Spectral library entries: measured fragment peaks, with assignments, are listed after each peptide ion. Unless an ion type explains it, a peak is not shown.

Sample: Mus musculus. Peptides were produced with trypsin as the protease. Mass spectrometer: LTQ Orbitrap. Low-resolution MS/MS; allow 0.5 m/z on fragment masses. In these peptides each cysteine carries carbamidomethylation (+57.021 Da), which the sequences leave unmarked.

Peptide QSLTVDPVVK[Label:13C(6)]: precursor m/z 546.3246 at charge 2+
876.6 3 "y(8)"
763.4 4 "y(7)"
662.4 8 "y(6)"
626.3 3 "b(6)-H2O"
563.3 19 "y(5)"
537.3 100 "p-H2O^2+"
512.2 4 "b(5)-NH3"
501.2 3 "a(5)"
448.3 8 "y(4)"
413.2 4 "b(4)-NH3"
Confidence in the match: 0.99